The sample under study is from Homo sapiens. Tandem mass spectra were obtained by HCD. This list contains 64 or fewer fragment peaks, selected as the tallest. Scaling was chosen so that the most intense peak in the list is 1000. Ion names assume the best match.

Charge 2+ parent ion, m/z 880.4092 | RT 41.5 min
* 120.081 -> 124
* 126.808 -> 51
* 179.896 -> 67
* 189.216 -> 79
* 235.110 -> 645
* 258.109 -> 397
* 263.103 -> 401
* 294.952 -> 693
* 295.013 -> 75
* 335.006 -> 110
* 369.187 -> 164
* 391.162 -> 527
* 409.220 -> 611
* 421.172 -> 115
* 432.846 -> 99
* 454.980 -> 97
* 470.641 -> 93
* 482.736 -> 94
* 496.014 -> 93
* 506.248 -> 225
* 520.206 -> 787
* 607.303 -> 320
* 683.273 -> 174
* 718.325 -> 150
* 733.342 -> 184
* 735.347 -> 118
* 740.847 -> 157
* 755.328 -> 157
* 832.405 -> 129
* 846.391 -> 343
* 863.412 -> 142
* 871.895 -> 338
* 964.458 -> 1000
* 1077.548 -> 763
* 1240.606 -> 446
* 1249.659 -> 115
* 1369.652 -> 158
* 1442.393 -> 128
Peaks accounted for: 120.08 immonium F | 235.11 a2+ | 258.11 int(QE) | 263.10 b2+ | 369.19 y3+ | 391.16 b3+ | 421.17 int(QEY) | 482.74 y8++ | 506.25 y4+ | 520.21 b4+ | 607.30 y5+ | 683.27 b5+ | 718.33 y6-NH3+ | 735.35 y6+ | 740.85 y12-NH3++ | 846.39 y7-NH3+ | 863.41 y7+ | 871.90 p-NH3++ | 964.46 y8+ | 1077.55 y9+ | 1240.61 y10+ | 1369.65 y11+
Possible sequences:
1. DFQEYLTQQTHHVN (confidence 0.99)
Mods: none
Calculated mass: 1758.7962 Da
Precursor mass error: +4.4 ppm
Bond coverage: 10 of 13
From protein: Zinc finger protein Pegasus (IKZF5, Q9H5V7)
Species: Homo sapiens
Measured neutral mass: 1758.804 Da